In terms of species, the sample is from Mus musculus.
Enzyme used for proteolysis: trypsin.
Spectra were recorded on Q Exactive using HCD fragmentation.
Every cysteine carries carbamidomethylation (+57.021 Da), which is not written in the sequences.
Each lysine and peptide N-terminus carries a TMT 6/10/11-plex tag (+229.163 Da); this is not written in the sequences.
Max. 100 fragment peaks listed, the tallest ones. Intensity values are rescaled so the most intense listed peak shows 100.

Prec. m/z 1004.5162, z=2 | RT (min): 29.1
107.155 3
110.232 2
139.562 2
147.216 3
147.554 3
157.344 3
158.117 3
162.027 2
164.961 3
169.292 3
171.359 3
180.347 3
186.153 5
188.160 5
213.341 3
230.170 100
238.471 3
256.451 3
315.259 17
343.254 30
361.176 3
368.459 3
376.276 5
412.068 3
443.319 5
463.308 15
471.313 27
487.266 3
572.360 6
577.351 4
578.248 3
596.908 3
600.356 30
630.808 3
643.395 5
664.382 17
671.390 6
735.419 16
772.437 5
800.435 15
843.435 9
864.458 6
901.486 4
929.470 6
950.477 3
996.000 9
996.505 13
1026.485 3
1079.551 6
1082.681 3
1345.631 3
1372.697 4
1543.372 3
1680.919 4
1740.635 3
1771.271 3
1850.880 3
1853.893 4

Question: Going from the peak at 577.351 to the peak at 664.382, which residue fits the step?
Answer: A gap of 87.031 fits serine (S), residue mass 87.032.

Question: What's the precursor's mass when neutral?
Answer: 2007.018 Da, where the mass equals 2 times (m/z − 1.00728).

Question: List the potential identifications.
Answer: LQEAEENTEASNSK
Estimated confidence: 0.99

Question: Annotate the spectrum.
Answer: whole tag at 230.170 | a1 at 315.259 | b1 at 343.254 | y1 at 376.276 | a2 at 443.319 | y2 at 463.308 | b2 at 471.313 | a3 at 572.360 | y3 at 577.351 | b3 at 600.356 | a4 at 643.395 | y4 at 664.382 | b4 at 671.390 | y5 at 735.419 | a5 at 772.437 | b5 at 800.435 | y6 at 864.458 | a6 at 901.486 | b6 at 929.470 | prec-NH3²⁺ at 996.000 | prec-NH3²⁺ isotope at 996.505 | b7-NH3 at 1026.485 | y8 at 1079.551

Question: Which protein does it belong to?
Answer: Myosin, heavy polypeptide 13, skeletal muscle (Myh13, B1AR69), residues 1401 to 1414.

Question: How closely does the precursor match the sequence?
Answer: Computed m/z 1004.5154, giving +0.8 ppm error.

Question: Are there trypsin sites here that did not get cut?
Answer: The peptide contains none.

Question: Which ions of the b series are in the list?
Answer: b1, b2, b3, b4, b5 and b6.